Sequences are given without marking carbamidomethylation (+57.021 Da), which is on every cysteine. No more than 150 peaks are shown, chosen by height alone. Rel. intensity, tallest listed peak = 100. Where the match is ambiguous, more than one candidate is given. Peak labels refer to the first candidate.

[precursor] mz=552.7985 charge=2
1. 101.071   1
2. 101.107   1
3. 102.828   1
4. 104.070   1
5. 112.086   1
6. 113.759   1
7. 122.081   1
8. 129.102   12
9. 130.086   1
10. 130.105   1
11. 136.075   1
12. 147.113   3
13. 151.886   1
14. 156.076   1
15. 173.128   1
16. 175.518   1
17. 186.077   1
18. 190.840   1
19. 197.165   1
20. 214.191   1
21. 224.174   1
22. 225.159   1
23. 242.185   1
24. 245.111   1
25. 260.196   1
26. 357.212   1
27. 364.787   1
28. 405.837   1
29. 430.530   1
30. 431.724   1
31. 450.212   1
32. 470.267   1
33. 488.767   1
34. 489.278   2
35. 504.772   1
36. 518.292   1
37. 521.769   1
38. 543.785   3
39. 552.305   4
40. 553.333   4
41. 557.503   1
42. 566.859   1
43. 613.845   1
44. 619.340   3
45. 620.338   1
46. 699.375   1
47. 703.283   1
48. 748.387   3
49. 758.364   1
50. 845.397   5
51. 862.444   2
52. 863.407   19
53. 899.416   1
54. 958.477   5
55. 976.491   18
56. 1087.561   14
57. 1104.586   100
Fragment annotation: a_1 = 101.107, y_1-18 = 129.102, y_1-17 = 130.086, y_1-18+i = 130.105, y_1 = 147.113, a_2 = 214.191, b_2-18 = 224.174, b_2-17 = 225.159, b_2 = 242.185, y_2 = 260.196, b_3 = 357.212, y_5 = 518.292, y_6 = 619.340, y_6+i = 620.338, y_7 = 748.387, b_7 = 758.364, b_8 = 845.397, y_8 = 863.407, b_9 = 958.477, y_9 = 976.491, parent = 1104.586
Putative peptide: KLDETGNSLK
Probability: 0.99
Modifications: none; Calculated monoisotopic mass: 1103.5823 Da; Cleavages seen: 8 of 9; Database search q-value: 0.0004; Protein match: DNA topoisomerase 2-alpha (TOP2A, P11388); Location: 278-287; Organism: Homo sapiens; Measured neutral mass: 1103.582 Da

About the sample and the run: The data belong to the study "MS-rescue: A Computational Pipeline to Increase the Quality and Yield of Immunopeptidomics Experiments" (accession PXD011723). Taxon: Homo sapiens. Immunopeptidomics of the Jurkat T-cell leukemia line, in which HLA class I peptides were isolated after cell lysis with different detergents at concentrations above or below their critical micelle concentration. The data serve to test a computational pipeline that refines peptide-spectrum assignment using the HLA allele binding specificities of the cell line. Experimental condition: strain: Jurkat; material: cells; health: T-cell acute lymphoblastic leukemia; treatment: lysis with sodium deoxycholate; dose: 0.25% (w/v); extract: HLA class I immunoprecipitation (W6/32); fraction: pooled even fractions. Data were acquired on peptides that had not been treated with a protease. MS instrument: Orbitrap Fusion Lumos.